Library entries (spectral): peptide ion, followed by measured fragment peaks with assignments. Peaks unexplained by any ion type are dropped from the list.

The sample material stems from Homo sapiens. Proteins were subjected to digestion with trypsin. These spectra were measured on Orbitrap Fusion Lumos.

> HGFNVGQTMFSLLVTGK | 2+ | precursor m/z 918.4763
147.113 19 = y(1)+
167.092 10 = a(2)+
186.124 8 = y(2)-H2O+
195.087 52 = b(2)+
201.124 9 = SL internal
204.134 42 = y(2)+
227.178 7 = LL internal
305.182 100 = y(3)+
324.145 26 = b(3)-H2O+
342.156 27 = b(3)+
404.250 39 = y(4)+
421.201 11 = b(8)++
456.199 25 = b(4)+
517.336 21 = y(5)+
527.274 25 = a(5)+
555.268 42 = b(5)+
594.770 14 = b(11)-H2O++
595.257 14 = b(6)-NH3+
612.290 8 = b(6)+
740.345 23 = b(7)+
841.397 30 = b(8)+
909.970 25 = precursor-NH3++
955.405 8 = b(9)-NH3+
972.435 23 = b(9)+
995.555 10 = y(9)+
1096.614 9 = y(10)+
1188.525 30 = b(11)-H2O+
1206.536 21 = b(11)+
1207.538 23 = b(11)+ isotope
1224.664 9 = y(11)+
1281.689 33 = y(12)+
1291.631 8 = a(12)+
1301.613 20 = b(12)-H2O+
1302.591 13 = b(12)-NH3+
1319.615 41 = b(12)+
1380.756 9 = y(13)+
1432.699 38 = b(13)+
1641.864 9 = y(15)+
Estimated confidence: firm

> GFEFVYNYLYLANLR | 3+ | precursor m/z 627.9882
158.092 7 = y(1)-NH3+
175.118 19 = y(1)+
177.102 55 = a(2)+
186.086 11 = AN internal
205.097 26 = b(2)+
249.123 9 = FE-CO internal
277.118 9 = FE internal
278.115 14 = YN internal
334.138 9 = b(3)+
391.195 8 = NYL internal
473.283 57 = y(4)+
586.367 46 = y(5)+
749.430 100 = y(6)+
862.511 24 = y(7)+
1139.630 12 = y(9)+
Estimated confidence: firm

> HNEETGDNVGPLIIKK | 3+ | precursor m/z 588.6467
147.112 15 = y(1)+
155.081 9 = GP internal
183.149 10 = PL-CO internal
211.144 12 = PL internal
242.186 12 = IK internal
252.108 17 = b(2)+
268.166 14 = GPL internal
275.207 20 = y(2)+
324.227 12 = PLI internal
381.249 14 = GPLI internal
384.770 14 = y(7)++
388.291 15 = y(3)+
501.375 13 = y(4)+
510.194 28 = b(4)+
593.235 12 = b(5)-H2O+
611.243 17 = b(5)+
614.462 9 = y(5)+
668.266 9 = b(6)+
711.511 37 = y(6)+
768.534 100 = y(7)+
783.291 53 = b(7)+
867.606 12 = y(8)+
879.318 8 = b(8)-H2O+
880.309 11 = b(8)-NH3+
897.332 87 = b(8)+
996.403 8 = b(9)+
1053.418 12 = b(10)+
Estimated confidence: firm

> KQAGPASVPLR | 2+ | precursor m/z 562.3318
129.066 2 = AG internal
172.108 2 = QA-CO internal
175.119 10 = y(1)+
200.103 4 = QA internal
239.150 14 = b(2)-H2O+
240.134 14 = b(2)-NH3+
257.161 9 = b(2)+
310.188 3 = b(3)-H2O+
311.173 3 = b(3)-NH3+
328.199 7 = b(3)+
368.230 5 = y(3)-NH3+
370.226 2 = y(7)++
385.257 11 = y(3)+
484.326 3 = y(4)+
489.281 10 = y(10)-H2O++
498.287 4 = y(10)++
553.821 16 = precursor-NH3++
571.358 9 = y(5)+
642.396 3 = y(6)+
739.443 26 = y(7)+
796.469 37 = y(8)+
867.506 100 = y(9)+
949.549 2 = b(10)+
978.537 8 = y(10)-NH3+
995.564 41 = y(10)+
Estimated confidence: firm

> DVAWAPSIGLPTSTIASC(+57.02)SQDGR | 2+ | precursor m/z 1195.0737
159.091 22 = imm. W
185.092 5 = PS internal
187.107 9 = a(2)+
215.102 9 = b(2)+
230.128 5 = AW-CO internal
232.140 10 = y(2)+
258.123 12 = AW internal
286.140 23 = b(3)+
298.173 4 = PSI internal
329.158 4 = y(3)-H2O+
355.198 10 = PSIG internal
468.281 11 = PSIGL internal
472.219 14 = b(4)+
515.260 8 = a(5)+
543.257 22 = b(5)+
640.310 4 = b(6)+
809.316 12 = y(7)+
880.360 13 = y(8)+
923.953 9 = y(18)++
993.448 5 = y(9)+
1094.475 7 = y(10)+
1361.626 4 = y(13)-H2O+
1379.618 100 = y(13)+
1492.703 6 = y(14)+
1549.723 38 = y(15)+
1829.864 5 = y(18)-NH3+
1846.892 47 = y(18)+
1917.936 10 = y(19)+
Estimated confidence: firm

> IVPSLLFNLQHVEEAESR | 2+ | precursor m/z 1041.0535
175.118 8 = y(1)+
185.091 15 = PS internal
185.164 17 = a(2)+
213.160 8 = b(2)+
262.150 15 = y(2)+
280.165 14 = PSL-H2O internal
298.176 27 = PSL internal
411.260 20 = PSLL internal
462.227 9 = y(4)+
591.271 13 = y(5)+
720.319 17 = y(6)+
721.341 7 = y(12)-NH3++
819.384 15 = y(7)+
925.967 6 = y(16)-H2O++
926.467 21 = y(16)-NH3++
934.979 100 = y(16)++
956.442 39 = y(8)+
1084.501 30 = y(9)+
1197.584 22 = y(10)+
1311.626 29 = y(11)+
1458.694 35 = y(12)+
1571.782 15 = y(13)+
1868.960 22 = y(16)+
Estimated confidence: firm